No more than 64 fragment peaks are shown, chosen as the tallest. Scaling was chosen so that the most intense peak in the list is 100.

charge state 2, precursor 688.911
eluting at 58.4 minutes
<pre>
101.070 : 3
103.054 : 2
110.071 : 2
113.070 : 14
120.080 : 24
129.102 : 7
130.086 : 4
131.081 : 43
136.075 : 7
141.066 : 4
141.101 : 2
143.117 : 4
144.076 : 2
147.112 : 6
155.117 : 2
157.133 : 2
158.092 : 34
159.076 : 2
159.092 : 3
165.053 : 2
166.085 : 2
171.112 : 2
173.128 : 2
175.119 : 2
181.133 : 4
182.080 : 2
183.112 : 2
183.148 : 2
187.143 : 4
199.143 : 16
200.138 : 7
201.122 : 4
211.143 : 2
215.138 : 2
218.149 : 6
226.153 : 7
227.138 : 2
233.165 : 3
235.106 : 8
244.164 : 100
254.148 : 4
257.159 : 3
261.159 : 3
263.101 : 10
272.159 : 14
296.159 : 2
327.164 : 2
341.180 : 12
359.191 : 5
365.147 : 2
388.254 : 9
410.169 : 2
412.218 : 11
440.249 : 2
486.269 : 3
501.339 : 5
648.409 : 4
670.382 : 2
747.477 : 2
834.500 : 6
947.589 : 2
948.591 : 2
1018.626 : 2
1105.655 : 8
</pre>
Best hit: (cam)-TISALSVFLGLAK - 0.90
Mods: carbamidomethylation on the N-terminus
Theoretical neutral mass: 1375.8075 Da
Bond coverage: 11 of 12
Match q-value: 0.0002
Ions assigned: y1 at 147.112 | y2 at 218.149 | y4 at 388.254 | y5 at 501.339 | y6 at 648.409 | y7 at 747.477 | y8 at 834.500 | y9 at 947.589 | y10 at 1018.626 | y11 at 1105.655 | b1 at 159.076 | b2 at 272.159 | b3 at 359.191 | y1-H2O at 129.102 | y1-NH3 at 130.086 | y2-H2O at 200.138 | y2-NH3 at 201.122 | b2-H2O at 254.148 | b3-H2O at 341.180 | b4-H2O at 412.218 | a1 at 131.081 | a2 at 244.164 | internal LG-CO at 143.117 | internal LG at 171.112 | internal FL-CO at 233.165 | internal FL at 261.159 | imm(F) at 120.080 | y9 isotope at 948.591

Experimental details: Digestion: trypsin. Precursors were fragmented using HCD.